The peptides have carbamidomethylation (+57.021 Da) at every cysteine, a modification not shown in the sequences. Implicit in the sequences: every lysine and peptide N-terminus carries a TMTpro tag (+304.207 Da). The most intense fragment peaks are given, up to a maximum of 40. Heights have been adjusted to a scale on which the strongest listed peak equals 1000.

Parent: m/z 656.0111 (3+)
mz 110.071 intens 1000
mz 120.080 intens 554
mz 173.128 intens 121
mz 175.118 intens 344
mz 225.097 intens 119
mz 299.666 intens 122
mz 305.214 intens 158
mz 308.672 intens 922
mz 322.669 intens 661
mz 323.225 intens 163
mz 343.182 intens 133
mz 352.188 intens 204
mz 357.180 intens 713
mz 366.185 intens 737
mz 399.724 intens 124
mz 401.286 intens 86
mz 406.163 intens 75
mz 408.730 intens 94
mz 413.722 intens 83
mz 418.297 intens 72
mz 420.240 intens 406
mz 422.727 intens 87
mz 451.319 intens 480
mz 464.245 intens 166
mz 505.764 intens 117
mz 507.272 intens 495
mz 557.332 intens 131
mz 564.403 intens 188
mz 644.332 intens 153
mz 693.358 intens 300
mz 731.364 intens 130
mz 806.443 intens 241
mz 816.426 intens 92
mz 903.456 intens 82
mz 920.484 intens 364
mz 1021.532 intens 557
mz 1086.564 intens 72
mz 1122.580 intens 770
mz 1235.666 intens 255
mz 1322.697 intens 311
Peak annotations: H immonium (110.071) | y1 (175.118) | int SH (225.097) | cleaved tag (305.214) | b3++ (322.669) | b4-H2O++ (357.180) | b4++ (366.185) | y3 (401.286) | int IM[Dioxidation]E (406.163) | b5-H2O++ (413.722) | b1 (420.240) | b5++ (422.727) | b6-H2O++ (464.245) | b2 (507.272) | b3 (644.332) | y5 (693.358) | b4 (731.364) | y6 (806.443) | y7-NH3 (903.456) | y7 (920.484) | y8 (1021.532) | y9 (1122.580) | y10 (1235.666) | y11 (1322.697)
Top hit: DSHSLTTNIM[Dioxidation]EILR
P(correct): 85%
Elemental formula: C76[13C]7H141N21[15N]2O29S
Error: -2.4 ppm
Precursor neutral mass: 1965.011 Da
Order taken from the database: M10-E11

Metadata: Source species: Homo sapiens. Proteolysis: trypsin. The instrument in this experiment was Orbitrap Exploris 480; ions were fragmented by HCD.